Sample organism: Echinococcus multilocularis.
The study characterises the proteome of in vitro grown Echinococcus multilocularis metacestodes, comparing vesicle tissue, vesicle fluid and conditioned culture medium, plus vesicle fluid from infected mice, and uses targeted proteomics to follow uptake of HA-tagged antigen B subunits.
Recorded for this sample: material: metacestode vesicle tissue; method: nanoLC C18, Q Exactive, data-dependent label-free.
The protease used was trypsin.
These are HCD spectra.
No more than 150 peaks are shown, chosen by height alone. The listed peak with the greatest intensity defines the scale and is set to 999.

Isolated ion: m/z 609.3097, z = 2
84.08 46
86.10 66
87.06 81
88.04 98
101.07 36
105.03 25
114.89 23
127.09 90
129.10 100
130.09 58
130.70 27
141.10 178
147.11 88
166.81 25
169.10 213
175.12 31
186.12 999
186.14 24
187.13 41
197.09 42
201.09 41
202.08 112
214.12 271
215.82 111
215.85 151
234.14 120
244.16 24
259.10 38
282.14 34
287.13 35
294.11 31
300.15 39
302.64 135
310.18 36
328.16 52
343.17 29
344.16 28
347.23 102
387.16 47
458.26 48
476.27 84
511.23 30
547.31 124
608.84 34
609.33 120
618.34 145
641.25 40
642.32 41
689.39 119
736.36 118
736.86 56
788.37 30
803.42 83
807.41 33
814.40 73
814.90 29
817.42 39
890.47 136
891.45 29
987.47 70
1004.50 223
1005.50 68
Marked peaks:
147.11: y1
234.14: y2
347.23: y3
476.27: y4
547.31: y5
618.34: y6
689.39: y7
803.42: y8
890.47: y9
1004.50: y10
214.12: b2
328.16: b3
129.10: y1-H2O
130.09: y1-NH3
458.26: y4-H2O
987.47: y10-NH3
197.09: b2-NH3
511.23: b5-H2O
87.06: a1
186.12: a2
201.09: AE internal
202.08: NS internal
344.16: SNAA internal
387.16: NSNA internal
84.08: imm. K-NH3
86.10: imm. L/I
187.13: a2 iso1
1005.50: y10 iso1
Proposed peptide: NVNSNAAAELSK
Match probability: 0.99
Mass error: +0.1 ppm; Matched intensity: 62%; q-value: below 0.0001; Neutral mass: 1216.605 Da; Residues whose order the peaks leave open: N1-V2